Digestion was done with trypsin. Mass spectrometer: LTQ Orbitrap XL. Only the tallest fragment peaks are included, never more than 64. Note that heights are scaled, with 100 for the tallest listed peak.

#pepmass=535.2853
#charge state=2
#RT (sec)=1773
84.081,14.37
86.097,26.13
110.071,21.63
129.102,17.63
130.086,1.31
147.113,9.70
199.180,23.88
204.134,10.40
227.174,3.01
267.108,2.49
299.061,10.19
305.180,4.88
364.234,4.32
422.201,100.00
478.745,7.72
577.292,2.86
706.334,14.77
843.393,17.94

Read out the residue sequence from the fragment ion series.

The neutral mass of the precursor (m/z 535.2853, 2+) is 1068.556 Da.

The y ions, taken from the C-terminus, build up from water plus a proton (19.018):
y1 147.113: +128.095 = K
y2 204.134: +57.021 = G
y3 305.180: +101.046 = T
y? 577.292: +272.112 = an unread stretch
y? 706.334: +129.042 = E
y? 843.393: +137.059 = H
Going from the last y ion to the whole peptide (MH+): 226.17 = tentatively L/I + L/I

b series, read from the N-terminus, beginning at a proton (1.007):
b2 227.174: +226.167 = tentatively L/I + L/I
b3 364.234: +137.060 = H

That gives {226.167}HE{272.112}TGK; these steps do not settle the rest.

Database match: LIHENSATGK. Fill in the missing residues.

226.167 = LI (calculated 226.168)
272.112 = NSA (calculated 272.112)
Total: 1068.556 Da calculated, 1068.556 Da from the precursor.

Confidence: almost certain, 99%
Ion assignments: 147.113 -> y1 +K, 204.134 -> y2 +G, 305.180 -> y3 +T, 577.292 -> y6 +NSA, 706.334 -> y7 +E, 843.393 -> y8 +H, 422.201 -> y8^2, 478.745 -> y9^2 +I, 227.174 -> b2 +LI, 364.234 -> b3 +H, 129.102 -> y1-H2O, 130.086 -> y1-NH3, 199.180 -> a2, 267.108 -> HE internal, 84.081 -> Imm-K-NH3, 86.097 -> Imm-L/I, 110.071 -> Imm-H